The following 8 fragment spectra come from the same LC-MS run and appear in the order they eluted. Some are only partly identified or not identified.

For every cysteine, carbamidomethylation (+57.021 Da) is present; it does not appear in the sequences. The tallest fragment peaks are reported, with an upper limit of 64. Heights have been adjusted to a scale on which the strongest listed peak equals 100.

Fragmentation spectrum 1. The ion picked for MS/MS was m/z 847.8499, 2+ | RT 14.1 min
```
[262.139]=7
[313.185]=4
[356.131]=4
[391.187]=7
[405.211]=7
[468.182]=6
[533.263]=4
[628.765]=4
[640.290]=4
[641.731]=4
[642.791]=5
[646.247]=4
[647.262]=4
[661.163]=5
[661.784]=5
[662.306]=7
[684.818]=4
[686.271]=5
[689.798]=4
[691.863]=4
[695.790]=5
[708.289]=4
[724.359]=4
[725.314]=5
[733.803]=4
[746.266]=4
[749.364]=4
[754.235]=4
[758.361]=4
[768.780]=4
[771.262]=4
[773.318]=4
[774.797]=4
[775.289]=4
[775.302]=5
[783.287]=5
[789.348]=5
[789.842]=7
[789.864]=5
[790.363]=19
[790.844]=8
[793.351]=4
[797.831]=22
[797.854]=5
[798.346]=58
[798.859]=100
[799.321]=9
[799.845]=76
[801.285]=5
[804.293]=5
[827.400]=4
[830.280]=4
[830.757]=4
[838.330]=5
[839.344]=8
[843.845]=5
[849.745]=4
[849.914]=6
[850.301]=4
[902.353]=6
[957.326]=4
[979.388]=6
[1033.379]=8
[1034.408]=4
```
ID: FKEGAEMESS[Phospho]KEDK
ID confidence: 0.60
Close rivals: FKEGAEMES[Phospho]SKEDK [0.40]
The peaks do not settle the modification site.
Ion assignments for the leading candidate:
```
[262.139]=7 (y2+)
[313.185]=4 (?)
[356.131]=4 (?)
[391.187]=7 (y3+)
[405.211]=7 (b3+)
[468.182]=6 (?)
[533.263]=4 (b5+)
[628.765]=4 (?)
[640.290]=4 (?)
[641.731]=4 (?)
[642.791]=5 (?)
[646.247]=4 (?)
[647.262]=4 (?)
[661.163]=5 (?)
[661.784]=5 (?)
[662.306]=7 (b6+)
[684.818]=4 (?)
[686.271]=5 (y5+)
[689.798]=4 (?)
[691.863]=4 (?)
[695.790]=5 (?)
[708.289]=4 (b12-H2O++)
[724.359]=4 (?)
[725.314]=5 (y13-H3PO4++)
[733.803]=4 (?)
[746.266]=4 (?)
[749.364]=4 (?)
[754.235]=4 (?)
[758.361]=4 (?)
[768.780]=4 (?)
[771.262]=4 (?)
[773.318]=4 (y6+)
[774.797]=4 (b13++)
[775.289]=4 (?)
[775.302]=5 (b13++ iso1)
[783.287]=5 (?)
[789.348]=5 (?)
[789.842]=7 (?)
[789.864]=5 (?)
[790.363]=19 (?)
[790.844]=8 (?)
[793.351]=4 (b7+)
[797.831]=22 (?)
[797.854]=5 (?)
[798.346]=58 (?)
[798.859]=100 (prec-H3PO4++)
[799.321]=9 (?)
[799.845]=76 (?)
[801.285]=5 (?)
[804.293]=5 (?)
[827.400]=4 (?)
[830.280]=4 (?)
[830.757]=4 (?)
[838.330]=5 (?)
[839.344]=8 (prec-NH3++)
[843.845]=5 (?)
[849.745]=4 (?)
[849.914]=6 (?)
[850.301]=4 (?)
[902.353]=6 (y7+)
[957.326]=4 (?)
[979.388]=6 (?)
[1033.379]=8 (y8+)
[1034.408]=4 (?)
```

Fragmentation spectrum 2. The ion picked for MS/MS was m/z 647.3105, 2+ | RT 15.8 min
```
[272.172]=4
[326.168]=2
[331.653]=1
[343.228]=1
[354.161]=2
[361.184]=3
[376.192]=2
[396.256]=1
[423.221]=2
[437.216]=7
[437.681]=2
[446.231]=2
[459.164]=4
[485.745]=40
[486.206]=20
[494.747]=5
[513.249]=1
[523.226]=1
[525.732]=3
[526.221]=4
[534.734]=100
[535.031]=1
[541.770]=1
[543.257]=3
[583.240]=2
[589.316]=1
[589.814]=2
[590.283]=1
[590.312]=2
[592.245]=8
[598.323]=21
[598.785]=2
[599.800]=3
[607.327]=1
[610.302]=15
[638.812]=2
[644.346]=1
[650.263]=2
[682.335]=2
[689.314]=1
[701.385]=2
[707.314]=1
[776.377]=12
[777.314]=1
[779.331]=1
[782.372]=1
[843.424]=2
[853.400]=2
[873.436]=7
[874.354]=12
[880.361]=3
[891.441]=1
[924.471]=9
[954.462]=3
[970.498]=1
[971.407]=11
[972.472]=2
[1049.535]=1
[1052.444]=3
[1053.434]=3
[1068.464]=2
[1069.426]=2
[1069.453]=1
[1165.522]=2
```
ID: KLTATEGPGS[Phospho]PR
ID confidence: 0.99
Ion assignments:
```
[272.172]=4 (y2+)
[326.168]=2 (?)
[331.653]=1 (?)
[343.228]=1 (b3+)
[354.161]=2 (?)
[361.184]=3 (?)
[376.192]=2 (?)
[396.256]=1 (b4-H2O+)
[423.221]=2 (?)
[437.216]=7 (?)
[437.681]=2 (?)
[446.231]=2 (?)
[459.164]=4 (?)
[485.745]=40 (?)
[486.206]=20 (?)
[494.747]=5 (?)
[513.249]=1 (?)
[523.226]=1 (?)
[525.732]=3 (?)
[526.221]=4 (?)
[534.734]=100 (?)
[535.031]=1 (?)
[541.770]=1 (?)
[543.257]=3 (?)
[583.240]=2 (?)
[589.316]=1 (?)
[589.814]=2 (?)
[590.283]=1 (?)
[590.312]=2 (?)
[592.245]=8 (?)
[598.323]=21 (prec-H3PO4++)
[598.785]=2 (?)
[599.800]=3 (?)
[607.327]=1 (?)
[610.302]=15 (?)
[638.812]=2 (prec-NH3++)
[644.346]=1 (?)
[650.263]=2 (y6+)
[682.335]=2 (?)
[689.314]=1 (?)
[701.385]=2 (b7+)
[707.314]=1 (?)
[776.377]=12 (?)
[777.314]=1 (?)
[779.331]=1 (?)
[782.372]=1 (y8-H3PO4+)
[843.424]=2 (?)
[853.400]=2 (?)
[873.436]=7 (?)
[874.354]=12 (?)
[880.361]=3 (y8+)
[891.441]=1 (?)
[924.471]=9 (b10-H3PO4+)
[954.462]=3 (y10-H3PO4+)
[970.498]=1 (?)
[971.407]=11 (?)
[972.472]=2 (?)
[1049.535]=1 (?)
[1052.444]=3 (y10+)
[1053.434]=3 (?)
[1068.464]=2 (?)
[1069.426]=2 (?)
[1069.453]=1 (?)
[1165.522]=2 (y11+)
```

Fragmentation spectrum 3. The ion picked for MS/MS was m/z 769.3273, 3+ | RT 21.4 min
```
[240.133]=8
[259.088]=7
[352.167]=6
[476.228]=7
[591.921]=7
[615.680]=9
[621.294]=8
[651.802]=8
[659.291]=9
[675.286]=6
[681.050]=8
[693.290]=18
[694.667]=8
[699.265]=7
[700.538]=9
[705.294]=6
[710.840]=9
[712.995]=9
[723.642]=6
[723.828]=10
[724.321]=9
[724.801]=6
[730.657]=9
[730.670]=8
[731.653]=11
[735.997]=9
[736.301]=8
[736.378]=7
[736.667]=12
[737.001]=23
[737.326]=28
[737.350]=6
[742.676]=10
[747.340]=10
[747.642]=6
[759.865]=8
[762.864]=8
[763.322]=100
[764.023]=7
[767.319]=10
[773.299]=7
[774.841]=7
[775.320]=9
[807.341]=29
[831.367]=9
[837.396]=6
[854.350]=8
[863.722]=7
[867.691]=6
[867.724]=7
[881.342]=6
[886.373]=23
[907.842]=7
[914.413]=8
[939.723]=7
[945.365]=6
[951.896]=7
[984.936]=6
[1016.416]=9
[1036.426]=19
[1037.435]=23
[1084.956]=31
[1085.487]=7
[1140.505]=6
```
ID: HPSQQDTRPAEQS[Phospho]LDMEEK
ID confidence: 0.45
Close rivals: HPSQQDT[Phospho]RPAEQSLDMEEK [0.10]
The peaks do not settle the modification site.
Ion assignments for the leading candidate:
```
[240.133]=8 (?)
[259.088]=7 (?)
[352.167]=6 (?)
[476.228]=7 (?)
[591.921]=7 (?)
[615.680]=9 (?)
[621.294]=8 (?)
[651.802]=8 (?)
[659.291]=9 (?)
[675.286]=6 (b6-H2O+)
[681.050]=8 (?)
[693.290]=18 (b6+)
[694.667]=8 (?)
[699.265]=7 (?)
[700.538]=9 (?)
[705.294]=6 (?)
[710.840]=9 (?)
[712.995]=9 (?)
[723.642]=6 (y18+++)
[723.828]=10 (?)
[724.321]=9 (?)
[724.801]=6 (?)
[730.657]=9 (?)
[730.670]=8 (?)
[731.653]=11 (?)
[735.997]=9 (?)
[736.301]=8 (?)
[736.378]=7 (?)
[736.667]=12 (prec-H3PO4+++)
[737.001]=23 (prec-H3PO4+++ iso1)
[737.326]=28 (?)
[737.350]=6 (?)
[742.676]=10 (?)
[747.340]=10 (?)
[747.642]=6 (?)
[759.865]=8 (?)
[762.864]=8 (?)
[763.322]=100 (prec-H2O+++)
[764.023]=7 (?)
[767.319]=10 (?)
[773.299]=7 (?)
[774.841]=7 (?)
[775.320]=9 (?)
[807.341]=29 (y13++)
[831.367]=9 (?)
[837.396]=6 (?)
[854.350]=8 (?)
[863.722]=7 (?)
[867.691]=6 (?)
[867.724]=7 (?)
[881.342]=6 (?)
[886.373]=23 (?)
[907.842]=7 (?)
[914.413]=8 (?)
[939.723]=7 (?)
[945.365]=6 (?)
[951.896]=7 (?)
[984.936]=6 (?)
[1016.416]=9 (?)
[1036.426]=19 (y17++)
[1037.435]=23 (?)
[1084.956]=31 (y18++)
[1085.487]=7 (?)
[1140.505]=6 (?)
```

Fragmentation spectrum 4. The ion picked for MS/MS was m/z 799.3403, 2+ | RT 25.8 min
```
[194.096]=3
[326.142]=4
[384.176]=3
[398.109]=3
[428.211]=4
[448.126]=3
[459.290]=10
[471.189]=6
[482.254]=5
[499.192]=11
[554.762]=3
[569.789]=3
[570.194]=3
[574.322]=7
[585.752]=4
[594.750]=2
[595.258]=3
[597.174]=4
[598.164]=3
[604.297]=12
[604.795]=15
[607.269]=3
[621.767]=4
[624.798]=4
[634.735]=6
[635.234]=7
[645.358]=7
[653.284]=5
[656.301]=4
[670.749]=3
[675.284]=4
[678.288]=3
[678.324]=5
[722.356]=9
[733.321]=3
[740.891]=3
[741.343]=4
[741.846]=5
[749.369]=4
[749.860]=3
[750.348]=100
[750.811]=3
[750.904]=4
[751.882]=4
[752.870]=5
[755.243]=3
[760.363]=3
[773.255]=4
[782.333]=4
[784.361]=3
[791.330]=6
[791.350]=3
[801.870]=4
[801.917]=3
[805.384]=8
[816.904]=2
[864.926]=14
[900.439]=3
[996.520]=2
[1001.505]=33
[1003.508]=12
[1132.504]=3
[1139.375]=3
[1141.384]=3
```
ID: YES[Phospho]HPVCADLQAK
ID confidence: 0.99
Ion assignments:
```
[194.096]=3 (?)
[326.142]=4 (?)
[384.176]=3 (?)
[398.109]=3 (?)
[428.211]=4 (internal ADLQ)
[448.126]=3 (?)
[459.290]=10 (y4+)
[471.189]=6 (?)
[482.254]=5 (?)
[499.192]=11 (b4-H3PO4+)
[554.762]=3 (?)
[569.789]=3 (y10++)
[570.194]=3 (b9++)
[574.322]=7 (y5+)
[585.752]=4 (?)
[594.750]=2 (?)
[595.258]=3 (?)
[597.174]=4 (b4+)
[598.164]=3 (?)
[604.297]=12 (y11-H3PO4++)
[604.795]=15 (y11-H3PO4++ iso1)
[607.269]=3 (?)
[621.767]=4 (?)
[624.798]=4 (?)
[634.735]=6 (?)
[635.234]=7 (?)
[645.358]=7 (y6+)
[653.284]=5 (y11++)
[656.301]=4 (internal PVCADL)
[670.749]=3 (?)
[675.284]=4 (?)
[678.288]=3 (?)
[678.324]=5 (?)
[722.356]=9 (?)
[733.321]=3 (?)
[740.891]=3 (?)
[741.343]=4 (?)
[741.846]=5 (?)
[749.369]=4 (?)
[749.860]=3 (?)
[750.348]=100 (prec-H3PO4++)
[750.811]=3 (?)
[750.904]=4 (?)
[751.882]=4 (?)
[752.870]=5 (?)
[755.243]=3 (?)
[760.363]=3 (?)
[773.255]=4 (?)
[782.333]=4 (?)
[784.361]=3 (?)
[791.330]=6 (?)
[791.350]=3 (?)
[801.870]=4 (?)
[801.917]=3 (?)
[805.384]=8 (y7+)
[816.904]=2 (?)
[864.926]=14 (?)
[900.439]=3 (?)
[996.520]=2 (?)
[1001.505]=33 (y9+)
[1003.508]=12 (?)
[1132.504]=3 (?)
[1139.375]=3 (b9+)
[1141.384]=3 (?)
```

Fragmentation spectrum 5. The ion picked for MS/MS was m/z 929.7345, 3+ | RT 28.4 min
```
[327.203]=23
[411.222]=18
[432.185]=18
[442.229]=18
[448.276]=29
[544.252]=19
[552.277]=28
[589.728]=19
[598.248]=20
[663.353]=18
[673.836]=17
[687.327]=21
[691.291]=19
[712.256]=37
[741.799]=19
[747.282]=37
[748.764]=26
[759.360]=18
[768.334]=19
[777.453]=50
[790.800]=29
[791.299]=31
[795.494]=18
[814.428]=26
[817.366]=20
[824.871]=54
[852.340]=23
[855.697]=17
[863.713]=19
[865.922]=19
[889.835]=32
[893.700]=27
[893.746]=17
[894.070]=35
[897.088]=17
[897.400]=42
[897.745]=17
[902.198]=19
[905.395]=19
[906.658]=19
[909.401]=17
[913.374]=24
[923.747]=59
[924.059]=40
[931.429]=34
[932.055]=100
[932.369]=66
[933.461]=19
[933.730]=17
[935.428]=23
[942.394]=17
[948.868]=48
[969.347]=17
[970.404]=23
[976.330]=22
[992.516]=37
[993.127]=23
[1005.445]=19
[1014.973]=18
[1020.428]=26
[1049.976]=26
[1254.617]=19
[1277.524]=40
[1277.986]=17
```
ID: GLRDS[Phospho]HSSEEDEASSQTDLSQTISK
ID confidence: 0.30
Close rivals: GLRDSHS[Phospho]SEEDEASSQTDLSQTISK [0.30]; GLRDSHSS[Phospho]EEDEASSQTDLSQTISK [0.25]
The peaks do not settle the modification site.
Ion assignments for the leading candidate:
```
[327.203]=23 (?)
[411.222]=18 (?)
[432.185]=18 (?)
[442.229]=18 (?)
[448.276]=29 (y4+)
[544.252]=19 (?)
[552.277]=28 (y10-NH3++)
[589.728]=19 (b10++)
[598.248]=20 (b11-H3PO4++)
[663.353]=18 (?)
[673.836]=17 (?)
[687.327]=21 (?)
[691.291]=19 (?)
[712.256]=37 (?)
[741.799]=19 (b14-H3PO4++)
[747.282]=37 (b13++)
[748.764]=26 (?)
[759.360]=18 (?)
[768.334]=19 (?)
[777.453]=50 (?)
[790.800]=29 (b14++)
[791.299]=31 (b14++ iso1)
[795.494]=18 (?)
[814.428]=26 (?)
[817.366]=20 (?)
[824.871]=54 (?)
[852.340]=23 (?)
[855.697]=17 (?)
[863.713]=19 (?)
[865.922]=19 (?)
[889.835]=32 (b16-NH3++)
[893.700]=27 (?)
[893.746]=17 (?)
[894.070]=35 (?)
[897.088]=17 (prec-H3PO4+++)
[897.400]=42 (?)
[897.745]=17 (?)
[902.198]=19 (?)
[905.395]=19 (?)
[906.658]=19 (?)
[909.401]=17 (?)
[913.374]=24 (?)
[923.747]=59 (prec-H2O+++)
[924.059]=40 (prec-NH3+++)
[931.429]=34 (?)
[932.055]=100 (?)
[932.369]=66 (?)
[933.461]=19 (?)
[933.730]=17 (?)
[935.428]=23 (?)
[942.394]=17 (?)
[948.868]=48 (b17++)
[969.347]=17 (?)
[970.404]=23 (?)
[976.330]=22 (?)
[992.516]=37 (y9+)
[993.127]=23 (?)
[1005.445]=19 (?)
[1014.973]=18 (?)
[1020.428]=26 (?)
[1049.976]=26 (?)
[1254.617]=19 (?)
[1277.524]=40 (b23++)
[1277.986]=17 (?)
```

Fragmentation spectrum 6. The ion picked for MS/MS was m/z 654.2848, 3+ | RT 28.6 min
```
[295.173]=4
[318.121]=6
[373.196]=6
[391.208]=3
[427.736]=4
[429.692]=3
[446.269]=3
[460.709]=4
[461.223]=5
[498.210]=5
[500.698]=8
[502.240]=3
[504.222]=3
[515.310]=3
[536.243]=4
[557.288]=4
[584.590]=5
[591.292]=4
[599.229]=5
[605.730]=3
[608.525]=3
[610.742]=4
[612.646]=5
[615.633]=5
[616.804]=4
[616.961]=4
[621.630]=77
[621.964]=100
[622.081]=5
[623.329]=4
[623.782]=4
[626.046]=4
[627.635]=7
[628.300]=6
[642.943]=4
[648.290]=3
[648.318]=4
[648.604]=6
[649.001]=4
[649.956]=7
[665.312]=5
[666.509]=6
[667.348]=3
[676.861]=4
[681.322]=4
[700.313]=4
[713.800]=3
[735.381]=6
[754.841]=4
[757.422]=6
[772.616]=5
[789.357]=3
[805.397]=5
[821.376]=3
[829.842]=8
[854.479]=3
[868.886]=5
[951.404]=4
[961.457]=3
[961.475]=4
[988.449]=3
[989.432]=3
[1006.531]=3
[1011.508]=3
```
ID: RFS[Phospho]EERDPELSTVCR
ID confidence: 0.90
Ion assignments:
```
[295.173]=4 (?)
[318.121]=6 (y2-NH3+)
[373.196]=6 (b3-H3PO4+)
[391.208]=3 (?)
[427.736]=4 (?)
[429.692]=3 (?)
[446.269]=3 (?)
[460.709]=4 (?)
[461.223]=5 (?)
[498.210]=5 (?)
[500.698]=8 (b7++)
[502.240]=3 (b4-H3PO4+)
[504.222]=3 (?)
[515.310]=3 (?)
[536.243]=4 (?)
[557.288]=4 (?)
[584.590]=5 (?)
[591.292]=4 (?)
[599.229]=5 (?)
[605.730]=3 (?)
[608.525]=3 (?)
[610.742]=4 (?)
[612.646]=5 (?)
[615.633]=5 (?)
[616.804]=4 (y10++)
[616.961]=4 (?)
[621.630]=77 (prec-H3PO4+++)
[621.964]=100 (prec-H3PO4+++ iso1)
[622.081]=5 (?)
[623.329]=4 (?)
[623.782]=4 (?)
[626.046]=4 (?)
[627.635]=7 (?)
[628.300]=6 (?)
[642.943]=4 (?)
[648.290]=3 (prec-H2O+++)
[648.318]=4 (?)
[648.604]=6 (prec-NH3+++)
[649.001]=4 (?)
[649.956]=7 (?)
[665.312]=5 (?)
[666.509]=6 (?)
[667.348]=3 (?)
[676.861]=4 (?)
[681.322]=4 (y11++)
[700.313]=4 (?)
[713.800]=3 (b11++)
[735.381]=6 (y6+)
[754.841]=4 (?)
[757.422]=6 (?)
[772.616]=5 (?)
[789.357]=3 (?)
[805.397]=5 (?)
[821.376]=3 (?)
[829.842]=8 (?)
[854.479]=3 (?)
[868.886]=5 (?)
[951.404]=4 (?)
[961.457]=3 (?)
[961.475]=4 (y8+)
[988.449]=3 (?)
[989.432]=3 (?)
[1006.531]=3 (?)
[1011.508]=3 (?)
```

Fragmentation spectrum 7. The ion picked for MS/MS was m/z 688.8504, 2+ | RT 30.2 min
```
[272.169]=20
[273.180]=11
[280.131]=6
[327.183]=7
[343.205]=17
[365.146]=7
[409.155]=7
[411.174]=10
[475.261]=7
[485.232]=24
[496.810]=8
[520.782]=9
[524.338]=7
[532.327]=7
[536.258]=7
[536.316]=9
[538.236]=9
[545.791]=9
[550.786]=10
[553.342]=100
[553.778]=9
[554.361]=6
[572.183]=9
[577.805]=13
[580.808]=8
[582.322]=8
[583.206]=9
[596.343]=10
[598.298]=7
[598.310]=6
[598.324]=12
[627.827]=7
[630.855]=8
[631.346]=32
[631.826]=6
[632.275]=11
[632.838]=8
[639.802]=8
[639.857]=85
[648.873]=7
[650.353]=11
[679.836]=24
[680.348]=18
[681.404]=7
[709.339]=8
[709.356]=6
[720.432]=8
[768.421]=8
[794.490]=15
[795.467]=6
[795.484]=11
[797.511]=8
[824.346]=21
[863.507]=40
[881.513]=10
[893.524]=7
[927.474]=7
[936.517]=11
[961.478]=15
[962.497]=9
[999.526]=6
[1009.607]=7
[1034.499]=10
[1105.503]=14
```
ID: DTAKS[Phospho]LQPLAPR
ID confidence: 0.95
Ion assignments:
```
[272.169]=20 (y2+)
[273.180]=11 (?)
[280.131]=6 (?)
[327.183]=7 (?)
[343.205]=17 (y3+)
[365.146]=7 (?)
[409.155]=7 (?)
[411.174]=10 (?)
[475.261]=7 (?)
[485.232]=24 (b5-H3PO4+)
[496.810]=8 (?)
[520.782]=9 (?)
[524.338]=7 (?)
[532.327]=7 (?)
[536.258]=7 (?)
[536.316]=9 (y5-NH3+)
[538.236]=9 (?)
[545.791]=9 (?)
[550.786]=10 (?)
[553.342]=100 (y5+)
[553.778]=9 (?)
[554.361]=6 (?)
[572.183]=9 (?)
[577.805]=13 (?)
[580.808]=8 (y10++)
[582.322]=8 (?)
[583.206]=9 (b5+)
[596.343]=10 (?)
[598.298]=7 (?)
[598.310]=6 (?)
[598.324]=12 (b6-H3PO4+)
[627.827]=7 (?)
[630.855]=8 (?)
[631.346]=32 (?)
[631.826]=6 (?)
[632.275]=11 (?)
[632.838]=8 (?)
[639.802]=8 (?)
[639.857]=85 (prec-H3PO4++)
[648.873]=7 (?)
[650.353]=11 (?)
[679.836]=24 (prec-H2O++)
[680.348]=18 (?)
[681.404]=7 (y6+)
[709.339]=8 (?)
[709.356]=6 (?)
[720.432]=8 (?)
[768.421]=8 (?)
[794.490]=15 (y7+)
[795.467]=6 (?)
[795.484]=11 (?)
[797.511]=8 (?)
[824.346]=21 (b7+)
[863.507]=40 (y8-H3PO4+)
[881.513]=10 (?)
[893.524]=7 (?)
[927.474]=7 (?)
[936.517]=11 (b9-H3PO4+)
[961.478]=15 (y8+)
[962.497]=9 (?)
[999.526]=6 (?)
[1009.607]=7 (?)
[1034.499]=10 (b9+)
[1105.503]=14 (b10+)
```

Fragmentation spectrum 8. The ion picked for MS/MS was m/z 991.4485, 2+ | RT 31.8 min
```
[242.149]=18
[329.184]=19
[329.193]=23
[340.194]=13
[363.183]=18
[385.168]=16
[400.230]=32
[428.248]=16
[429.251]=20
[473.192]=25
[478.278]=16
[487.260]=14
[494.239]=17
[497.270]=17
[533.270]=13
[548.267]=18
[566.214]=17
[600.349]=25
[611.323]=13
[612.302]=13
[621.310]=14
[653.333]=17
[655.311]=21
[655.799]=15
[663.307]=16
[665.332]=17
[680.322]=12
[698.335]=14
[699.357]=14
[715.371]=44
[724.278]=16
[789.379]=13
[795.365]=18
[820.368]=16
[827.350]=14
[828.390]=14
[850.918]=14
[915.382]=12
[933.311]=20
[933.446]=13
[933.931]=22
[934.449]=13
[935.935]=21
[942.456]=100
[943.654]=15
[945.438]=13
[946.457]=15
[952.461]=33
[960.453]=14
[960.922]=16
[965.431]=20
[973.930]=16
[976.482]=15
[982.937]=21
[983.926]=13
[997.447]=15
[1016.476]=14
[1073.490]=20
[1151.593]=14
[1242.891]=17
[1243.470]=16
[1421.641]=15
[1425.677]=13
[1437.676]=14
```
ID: KALDS[Phospho]NSLENDDLSAPGR
ID confidence: 0.65
Close rivals: KALDSNS[Phospho]LENDDLSAPGR [0.35]
The peaks do not settle the modification site.
Ion assignments for the leading candidate:
```
[242.149]=18 (?)
[329.184]=19 (?)
[329.193]=23 (y3+)
[340.194]=13 (?)
[363.183]=18 (?)
[385.168]=16 (?)
[400.230]=32 (y4+)
[428.248]=16 (b4+)
[429.251]=20 (?)
[473.192]=25 (?)
[478.278]=16 (?)
[487.260]=14 (y5+)
[494.239]=17 (?)
[497.270]=17 (b5-H3PO4+)
[533.270]=13 (?)
[548.267]=18 (?)
[566.214]=17 (?)
[600.349]=25 (y6+)
[611.323]=13 (b6-H3PO4+)
[612.302]=13 (?)
[621.310]=14 (?)
[653.333]=17 (?)
[655.311]=21 (?)
[655.799]=15 (?)
[663.307]=16 (?)
[665.332]=17 (?)
[680.322]=12 (?)
[698.335]=14 (b7-H3PO4+)
[699.357]=14 (?)
[715.371]=44 (y7+)
[724.278]=16 (?)
[789.379]=13 (?)
[795.365]=18 (?)
[820.368]=16 (?)
[827.350]=14 (b15++)
[828.390]=14 (?)
[850.918]=14 (?)
[915.382]=12 (?)
[933.311]=20 (?)
[933.446]=13 (?)
[933.931]=22 (?)
[934.449]=13 (?)
[935.935]=21 (?)
[942.456]=100 (prec-H3PO4++)
[943.654]=15 (?)
[945.438]=13 (?)
[946.457]=15 (?)
[952.461]=33 (?)
[960.453]=14 (?)
[960.922]=16 (?)
[965.431]=20 (?)
[973.930]=16 (?)
[976.482]=15 (?)
[982.937]=21 (prec-NH3++)
[983.926]=13 (?)
[997.447]=15 (?)
[1016.476]=14 (?)
[1073.490]=20 (y10+)
[1151.593]=14 (?)
[1242.891]=17 (?)
[1243.470]=16 (?)
[1421.641]=15 (?)
[1425.677]=13 (?)
[1437.676]=14 (?)
```

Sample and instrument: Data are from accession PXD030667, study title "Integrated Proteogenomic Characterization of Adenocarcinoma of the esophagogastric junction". organism=Homo sapiens. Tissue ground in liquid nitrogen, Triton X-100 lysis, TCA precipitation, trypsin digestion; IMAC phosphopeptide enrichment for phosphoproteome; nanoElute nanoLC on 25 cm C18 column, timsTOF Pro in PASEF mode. Proteolysis: trypsin.